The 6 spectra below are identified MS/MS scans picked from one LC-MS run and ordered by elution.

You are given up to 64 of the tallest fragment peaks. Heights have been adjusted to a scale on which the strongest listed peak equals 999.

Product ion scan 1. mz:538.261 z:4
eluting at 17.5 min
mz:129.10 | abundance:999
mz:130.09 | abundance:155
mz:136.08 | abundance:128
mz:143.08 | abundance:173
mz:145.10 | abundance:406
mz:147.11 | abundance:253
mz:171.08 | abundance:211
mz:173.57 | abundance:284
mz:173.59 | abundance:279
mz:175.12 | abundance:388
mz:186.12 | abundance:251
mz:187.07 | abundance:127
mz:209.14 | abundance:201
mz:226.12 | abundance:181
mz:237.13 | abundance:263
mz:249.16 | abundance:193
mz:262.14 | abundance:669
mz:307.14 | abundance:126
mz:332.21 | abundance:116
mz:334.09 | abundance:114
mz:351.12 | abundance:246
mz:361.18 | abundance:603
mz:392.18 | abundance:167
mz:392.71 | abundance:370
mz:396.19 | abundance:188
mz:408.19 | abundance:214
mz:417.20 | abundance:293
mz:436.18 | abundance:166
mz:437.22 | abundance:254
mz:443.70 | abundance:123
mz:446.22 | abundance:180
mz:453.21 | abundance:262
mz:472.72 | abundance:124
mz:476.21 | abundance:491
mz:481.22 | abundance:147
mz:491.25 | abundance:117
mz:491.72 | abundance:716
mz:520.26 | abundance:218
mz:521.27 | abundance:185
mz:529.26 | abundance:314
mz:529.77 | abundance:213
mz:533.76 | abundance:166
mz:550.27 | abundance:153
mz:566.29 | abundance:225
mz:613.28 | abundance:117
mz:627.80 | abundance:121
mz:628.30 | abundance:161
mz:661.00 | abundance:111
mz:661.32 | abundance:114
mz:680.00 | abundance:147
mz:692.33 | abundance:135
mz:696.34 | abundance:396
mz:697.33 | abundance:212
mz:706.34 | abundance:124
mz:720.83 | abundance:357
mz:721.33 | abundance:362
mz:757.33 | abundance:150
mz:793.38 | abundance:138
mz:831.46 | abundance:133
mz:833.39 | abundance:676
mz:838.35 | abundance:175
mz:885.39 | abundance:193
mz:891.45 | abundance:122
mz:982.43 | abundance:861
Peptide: KGEESIGQDLGSEKPTESMK (strong, 90%)
Matched intensity: 22%
Residues whose order the peaks leave open: K1-G2, E3-Q8, G11-K14, P15-M19
Fragment assignments: y1-H2O = 129.10; y1-NH3 = 130.09; y1 = 147.11; b2 = 186.12; b9++ = 472.72; y4-H2O = 476.21; b10-H2O++ = 520.26; b10++ = 529.26; parent-H2O++++ = 533.76; y12++ = 661.32; y6 = 692.33; b14-NH3++ = 721.33

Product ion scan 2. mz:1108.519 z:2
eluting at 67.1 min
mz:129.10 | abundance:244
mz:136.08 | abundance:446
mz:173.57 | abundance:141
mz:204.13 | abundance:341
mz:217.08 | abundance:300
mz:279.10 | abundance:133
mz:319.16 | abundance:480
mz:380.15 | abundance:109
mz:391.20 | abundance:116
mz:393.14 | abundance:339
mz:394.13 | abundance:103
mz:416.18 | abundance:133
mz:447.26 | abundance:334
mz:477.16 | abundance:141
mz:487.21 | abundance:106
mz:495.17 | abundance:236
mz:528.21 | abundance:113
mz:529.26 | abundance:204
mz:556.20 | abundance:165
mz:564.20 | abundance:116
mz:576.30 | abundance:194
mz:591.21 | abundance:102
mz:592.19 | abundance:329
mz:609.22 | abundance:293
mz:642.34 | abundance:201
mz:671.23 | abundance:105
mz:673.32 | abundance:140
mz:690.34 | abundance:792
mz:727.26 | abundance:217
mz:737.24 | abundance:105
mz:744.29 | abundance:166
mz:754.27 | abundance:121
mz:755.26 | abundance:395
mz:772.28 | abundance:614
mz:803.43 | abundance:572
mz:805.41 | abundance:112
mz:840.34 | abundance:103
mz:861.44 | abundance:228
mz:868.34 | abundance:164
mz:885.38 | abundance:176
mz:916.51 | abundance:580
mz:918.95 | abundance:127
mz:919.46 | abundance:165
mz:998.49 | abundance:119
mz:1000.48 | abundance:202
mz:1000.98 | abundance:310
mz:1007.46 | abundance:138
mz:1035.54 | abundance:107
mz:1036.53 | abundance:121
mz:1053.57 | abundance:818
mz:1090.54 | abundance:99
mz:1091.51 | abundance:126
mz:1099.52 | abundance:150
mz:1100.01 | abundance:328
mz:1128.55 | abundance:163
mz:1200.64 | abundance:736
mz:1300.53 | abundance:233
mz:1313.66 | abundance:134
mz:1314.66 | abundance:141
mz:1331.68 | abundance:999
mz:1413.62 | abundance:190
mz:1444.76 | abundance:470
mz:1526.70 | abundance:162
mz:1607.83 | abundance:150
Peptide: TDYDNYIMFHLINEKDGK (very strong, 99%)
Matched intensity: 85%
Residues whose order the peaks leave open: T1-D2, G17-K18
Fragment assignments: y1-H2O = 129.10; Imm-Y = 136.08; y2 = 204.13; b2 = 217.08; internal DY = 279.10; y3 = 319.16; b3 = 380.15; internal NYI = 391.20; internal YDN = 393.14; internal MFH = 416.18; y4 = 447.26; b4-H2O = 477.16; internal NEKD = 487.21; b4 = 495.17; internal IMFH = 529.26; internal YDNY = 556.20; y5 = 576.30; b5-H2O = 591.21; b5-NH3 = 592.19; b5 = 609.22; y6-NH3 = 673.32; y6 = 690.34; a6 = 744.29; b6-H2O = 754.27; b6-NH3 = 755.26; b6 = 772.28; y7 = 803.43; y14++ = 861.44; b7-NH3 = 868.34; y8 = 916.51; y15++ = 918.95; y15++ M+1 = 919.46; y16++ = 1000.48; y16++ M+1 = 1000.98; y9 = 1053.57; parent-H2O++ = 1099.52; parent-NH3++ = 1100.01; y10 = 1200.64; b10 = 1300.53; y11-H2O = 1313.66; y11-NH3 = 1314.66; y11 = 1331.68; b11 = 1413.62; y12 = 1444.76; b12 = 1526.70; y13 = 1607.83

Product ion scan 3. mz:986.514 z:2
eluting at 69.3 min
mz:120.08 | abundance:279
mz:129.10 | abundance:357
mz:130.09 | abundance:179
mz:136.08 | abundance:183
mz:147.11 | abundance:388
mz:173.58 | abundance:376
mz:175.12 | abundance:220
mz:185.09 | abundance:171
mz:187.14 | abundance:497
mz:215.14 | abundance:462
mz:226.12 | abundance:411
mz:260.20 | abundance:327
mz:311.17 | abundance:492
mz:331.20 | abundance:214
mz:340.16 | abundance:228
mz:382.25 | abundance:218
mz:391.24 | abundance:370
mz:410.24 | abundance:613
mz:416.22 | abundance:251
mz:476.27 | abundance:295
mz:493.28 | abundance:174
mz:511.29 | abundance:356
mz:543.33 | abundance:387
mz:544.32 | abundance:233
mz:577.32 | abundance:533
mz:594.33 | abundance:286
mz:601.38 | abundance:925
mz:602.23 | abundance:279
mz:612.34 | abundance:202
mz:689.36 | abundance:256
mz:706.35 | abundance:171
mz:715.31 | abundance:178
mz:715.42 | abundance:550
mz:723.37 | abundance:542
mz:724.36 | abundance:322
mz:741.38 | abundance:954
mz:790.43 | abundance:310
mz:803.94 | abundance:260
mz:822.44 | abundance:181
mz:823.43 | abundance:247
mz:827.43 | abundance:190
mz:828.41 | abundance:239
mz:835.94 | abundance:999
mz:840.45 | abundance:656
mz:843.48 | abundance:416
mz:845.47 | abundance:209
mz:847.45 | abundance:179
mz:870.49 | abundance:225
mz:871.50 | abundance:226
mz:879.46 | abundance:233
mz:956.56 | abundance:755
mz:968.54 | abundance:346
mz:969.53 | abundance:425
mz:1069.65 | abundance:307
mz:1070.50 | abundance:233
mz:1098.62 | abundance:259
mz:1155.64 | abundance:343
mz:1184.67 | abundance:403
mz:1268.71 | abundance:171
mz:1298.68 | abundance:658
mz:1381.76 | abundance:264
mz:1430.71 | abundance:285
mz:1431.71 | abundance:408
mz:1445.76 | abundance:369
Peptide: TISPQNM(+15.99)DILQNPLMIK (very strong, 99%)
Matched intensity: 44%
Residues whose order the peaks leave open: T1-I2, P4-Q5, N6-M7, P13-L14
Fragment assignments: y1-H2O = 129.10; y1-NH3 = 130.09; y1 = 147.11; a2 = 187.14; b2 = 215.14; y2 = 260.20; internal PQN = 340.16; y3 = 391.24; y5 = 601.38; internal PQNM(+15.99)D = 602.23; internal PQNM(+15.99)DI = 715.31; y6 = 715.42; y12++ = 723.37; b7-CH4SO = 724.36; y14-CH4SO++ = 803.94; y14-NH3++ = 827.43; y14++ = 835.94; y7 = 843.48; y15-CH4SO++ = 847.45; y15++ = 879.46; y8 = 956.56; y9 = 1069.65; y10 = 1184.67; y12-CH4SO = 1381.76; y12 = 1445.76

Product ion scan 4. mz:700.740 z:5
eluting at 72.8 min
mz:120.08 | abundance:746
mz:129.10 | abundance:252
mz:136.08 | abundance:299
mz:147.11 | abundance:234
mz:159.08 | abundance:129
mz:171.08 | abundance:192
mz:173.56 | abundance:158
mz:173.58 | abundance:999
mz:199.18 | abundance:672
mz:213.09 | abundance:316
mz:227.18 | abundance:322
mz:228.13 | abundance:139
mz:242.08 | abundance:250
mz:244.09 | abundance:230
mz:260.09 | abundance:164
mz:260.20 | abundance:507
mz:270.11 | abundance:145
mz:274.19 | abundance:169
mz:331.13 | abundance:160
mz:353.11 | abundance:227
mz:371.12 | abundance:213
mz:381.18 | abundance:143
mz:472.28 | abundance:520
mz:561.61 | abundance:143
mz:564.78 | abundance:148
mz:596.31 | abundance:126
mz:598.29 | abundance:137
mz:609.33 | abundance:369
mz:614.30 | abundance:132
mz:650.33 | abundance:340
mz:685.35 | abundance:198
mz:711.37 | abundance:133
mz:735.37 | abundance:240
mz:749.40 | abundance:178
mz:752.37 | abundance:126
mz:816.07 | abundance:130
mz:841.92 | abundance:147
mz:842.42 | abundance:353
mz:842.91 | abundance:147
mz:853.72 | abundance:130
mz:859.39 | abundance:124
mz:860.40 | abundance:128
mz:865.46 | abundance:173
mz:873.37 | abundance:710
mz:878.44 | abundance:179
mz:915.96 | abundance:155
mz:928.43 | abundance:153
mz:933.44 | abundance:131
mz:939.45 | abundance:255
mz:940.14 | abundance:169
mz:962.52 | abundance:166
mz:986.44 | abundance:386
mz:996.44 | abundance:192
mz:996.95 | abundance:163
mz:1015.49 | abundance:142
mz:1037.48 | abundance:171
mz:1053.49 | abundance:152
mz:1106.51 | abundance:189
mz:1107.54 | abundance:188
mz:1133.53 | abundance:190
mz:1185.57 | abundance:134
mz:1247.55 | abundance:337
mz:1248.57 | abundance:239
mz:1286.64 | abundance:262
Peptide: LLQDSGAPDGTLNIIHGQHDAVNFIC(+45.99)DHPDIK (strong, 90%)
Matched intensity: 45%
Residues whose order the peaks leave open: Q3-A7, P8-I15, H16-Q18, H19-V22, C26-D27, P29-D30
Fragment assignments: Imm-F = 120.08; y1-H2O = 129.10; y1 = 147.11; a2 = 199.18; b2 = 227.18; internal DSG-H2O = 242.08; internal DSG = 260.09; y2 = 260.20; internal PDG = 270.11; internal QDS = 331.13; y4 = 472.28; b6-H2O = 596.31; internal PDGTLN = 598.29; y5 = 609.33; b7 = 685.35; y7 = 873.37; b18++ = 915.96; y8 = 986.44; y17++ = 996.44; b11-H2O = 1037.48; y9 = 1133.53; y10 = 1247.55

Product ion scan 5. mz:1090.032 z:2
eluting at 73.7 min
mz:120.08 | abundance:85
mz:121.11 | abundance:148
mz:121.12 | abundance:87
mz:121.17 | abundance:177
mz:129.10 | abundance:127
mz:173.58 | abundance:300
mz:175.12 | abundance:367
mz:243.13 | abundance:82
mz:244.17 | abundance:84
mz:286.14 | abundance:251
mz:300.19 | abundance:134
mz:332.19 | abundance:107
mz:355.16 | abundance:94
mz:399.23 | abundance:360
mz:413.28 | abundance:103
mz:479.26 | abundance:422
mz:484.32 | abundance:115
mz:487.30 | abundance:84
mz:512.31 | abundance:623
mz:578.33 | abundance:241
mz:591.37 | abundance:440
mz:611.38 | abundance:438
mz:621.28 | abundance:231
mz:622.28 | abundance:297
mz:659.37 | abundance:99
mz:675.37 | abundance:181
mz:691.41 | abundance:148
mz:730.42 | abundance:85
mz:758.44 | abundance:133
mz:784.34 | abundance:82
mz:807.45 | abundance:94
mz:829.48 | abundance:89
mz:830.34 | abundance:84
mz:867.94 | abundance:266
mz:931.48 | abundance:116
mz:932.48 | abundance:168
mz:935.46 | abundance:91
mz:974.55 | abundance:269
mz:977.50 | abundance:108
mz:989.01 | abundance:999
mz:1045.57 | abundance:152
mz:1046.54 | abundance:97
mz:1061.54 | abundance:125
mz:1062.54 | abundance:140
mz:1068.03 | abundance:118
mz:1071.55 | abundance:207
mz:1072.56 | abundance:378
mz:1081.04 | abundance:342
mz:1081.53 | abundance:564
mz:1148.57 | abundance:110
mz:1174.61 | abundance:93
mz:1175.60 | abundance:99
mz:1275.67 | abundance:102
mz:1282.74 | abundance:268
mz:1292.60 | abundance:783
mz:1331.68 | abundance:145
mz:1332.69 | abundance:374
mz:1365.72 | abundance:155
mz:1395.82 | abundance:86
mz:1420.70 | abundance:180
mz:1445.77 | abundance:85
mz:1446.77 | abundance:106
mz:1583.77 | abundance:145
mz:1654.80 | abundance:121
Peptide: SDLEANAEALTQETDFLRR (strong, 90%)
Matched intensity: 29%
Residues whose order the peaks leave open: S1-D2, L3-E4, A5-E8, A9-E13, T14-D15, F16-R18
Fragment assignments: Imm-F = 120.08; y1 = 175.12; y4 = 591.37; y11++ = 675.37; y6 = 807.45; y15++ = 867.94; y17++ = 989.01; y8-H2O = 1046.54; parent-H2O++ = 1081.04; parent-NH3++ = 1081.53; y9-NH3 = 1148.57; y11-NH3 = 1332.69

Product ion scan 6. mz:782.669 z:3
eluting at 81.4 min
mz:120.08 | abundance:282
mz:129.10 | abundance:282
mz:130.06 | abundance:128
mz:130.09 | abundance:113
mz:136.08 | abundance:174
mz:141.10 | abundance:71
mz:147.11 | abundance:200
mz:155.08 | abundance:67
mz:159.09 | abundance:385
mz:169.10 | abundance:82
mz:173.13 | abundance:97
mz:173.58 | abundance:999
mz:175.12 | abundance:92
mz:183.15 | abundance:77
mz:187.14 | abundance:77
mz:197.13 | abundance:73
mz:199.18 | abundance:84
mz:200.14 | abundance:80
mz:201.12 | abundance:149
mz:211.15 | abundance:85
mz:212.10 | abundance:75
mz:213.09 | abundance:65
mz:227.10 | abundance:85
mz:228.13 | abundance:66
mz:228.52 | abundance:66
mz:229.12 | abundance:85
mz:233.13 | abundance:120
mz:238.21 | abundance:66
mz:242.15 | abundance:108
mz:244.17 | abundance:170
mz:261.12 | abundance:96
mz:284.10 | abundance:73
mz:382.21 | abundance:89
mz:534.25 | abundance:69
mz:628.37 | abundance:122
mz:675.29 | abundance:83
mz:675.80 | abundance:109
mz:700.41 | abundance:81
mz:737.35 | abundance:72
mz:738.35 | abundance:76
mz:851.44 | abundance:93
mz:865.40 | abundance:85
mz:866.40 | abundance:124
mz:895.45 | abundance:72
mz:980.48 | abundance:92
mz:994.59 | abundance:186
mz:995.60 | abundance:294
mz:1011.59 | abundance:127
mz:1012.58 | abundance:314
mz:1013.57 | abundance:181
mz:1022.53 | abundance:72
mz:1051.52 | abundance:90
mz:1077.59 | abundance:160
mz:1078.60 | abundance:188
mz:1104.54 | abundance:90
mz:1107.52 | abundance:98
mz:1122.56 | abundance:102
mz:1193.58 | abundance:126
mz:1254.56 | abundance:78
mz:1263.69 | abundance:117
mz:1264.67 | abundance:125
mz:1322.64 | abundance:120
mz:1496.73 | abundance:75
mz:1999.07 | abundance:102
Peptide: AAAPAPEEEMDEC(+45.99)EQALAAEPK (strong, 90%)
Matched intensity: 16%
Residues whose order the peaks leave open: A1-A5, P6-E8, D11-A16, L17-E20
Fragment assignments: y1-H2O = 129.10; y1-NH3 = 130.09; y1 = 147.11; y2 = 244.17; b5 = 382.21; y6 = 628.37; y12++ = 675.29; y12++ M+1 = 675.80; b8 = 737.35; b9 = 866.40

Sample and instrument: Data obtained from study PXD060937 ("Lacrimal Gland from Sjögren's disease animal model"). The origin of the sample is Mus musculus. Experimental condition: material: lacrimal gland; strain: BALB/c; health: healthy control; time: 38 weeks of age; extract: urea lysate, S-Trap tryptic digest. Digestion was done with trypsin. Precursors were fragmented using HCD; instrument: Orbitrap Fusion ETD.